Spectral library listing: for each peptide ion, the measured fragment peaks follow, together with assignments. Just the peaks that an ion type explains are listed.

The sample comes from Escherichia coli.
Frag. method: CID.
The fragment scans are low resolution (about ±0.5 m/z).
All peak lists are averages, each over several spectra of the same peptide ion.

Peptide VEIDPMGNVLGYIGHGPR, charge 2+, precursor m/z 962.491
329.2 4 y3
466.3 4 y4
523.4 17 y5
524.5 3 y5 M+1
636.4 11 y6
637.5 3 y6 M+1
734.4 100 y14++
791.9 9 y15++
799.5 8 y7
800.5 2 y7 M+1
848.8 13 y16++
856.4 36 y8 or b8
938.6 2 b9-NH3
969.7 3 y9
1068.5 10 b10 or y10
1182.7 5 y11
1239.7 10 y12
1240.7 4 y12 M+1
1288.6 3 b12
1289.6 2 b12 M+1
1370.7 2 y13
1384.7 2 b13-NH3
1467.9 12 y14
1468.9 6 y14 M+1
Confidence: 99%

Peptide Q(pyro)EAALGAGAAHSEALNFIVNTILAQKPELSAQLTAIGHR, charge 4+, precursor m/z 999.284
553.4 18 y5 or b6
654.5 22 y6
681.3 11 b8 or b15++
697.2 18 y13++
752.2 7 y14-H2O++
754.5 9 y21+++
767.5 18 y7
811.5 100 b17++
860.8 40 y16++
868.0 15 b18++
895.5 9 y8
908.2 7 y17-H2O++
973.9 28 y18++
1016.1 34 b21-H2O++
1025.3 19 b21++
1058.3 12 y29+++
1081.1 42 y20++
1121.9 14 y21-H2O++
1131.0 47 y21++
1148.1 19 y33+++ or b34+++
1166.9 12 y11
1173.5 7 b24++
1187.6 25 y22++
1204.9 14 y35+++
1260.7 8 y23++
1274.4 11 b38+++
1392.9 21 y13
1393.8 9 y13 M+1
1474.8 10 b16
Confidence: 99%

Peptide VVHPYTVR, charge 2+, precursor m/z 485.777
318.2 10 b3-H2O
336.2 33 b3
378.1 28 y6-H2O++ or y6-NH3++
386.8 100 y6++
433.2 1 b4
436.1 3 y7++
538.2 3 y4
539.3 1 y4 M+1
635.2 67 y5
636.3 20 y5 M+1
772.4 11 y6
Confidence: 99%

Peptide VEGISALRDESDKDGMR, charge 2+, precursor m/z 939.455
363.2 53 y3
364.2 7 y3 M+1
478.2 3 y4
588.3 10 y5-H2O
606.2 65 y5
607.3 15 y5 M+1
696.8 3 y12++
809.4 4 b8-NH3
816.7 26 y15-H2O++
825.4 67 y15++
919.3 14 y8-H2O
924.6 3 b9-NH3
1034.5 3 y9-H2O
1070.6 8 b10
1071.7 5 b10 M+1
1254.6 5 b12-H2O
1255.4 3 b12-H2O M+1
1272.6 100 b12
1273.6 43 b12 M+1
1497.8 14 b14-H2O
1515.7 65 b14
1516.8 34 b14 M+1
Confidence: 99%

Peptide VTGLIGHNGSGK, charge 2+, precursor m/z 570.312
201.1 4 b2
258.2 7 b3
343.2 16 a4
371.3 14 b4
385.5 19 y8++
444.2 4 y5-H2O
456.3 8 a5
470.6 77 y10++
484.3 11 b5
520.9 52 y11++
541.3 4 b6
599.3 25 y6
600.4 7 y6 M+1
638.3 13 y7-H2O
656.3 100 y7
657.3 30 y7 M+1
678.5 8 b7
752.4 7 y8-NH3
769.4 69 y8
770.4 24 y8 M+1
936.5 4 b10
939.6 25 y10
940.6 6 y10 M+1
Confidence: 99%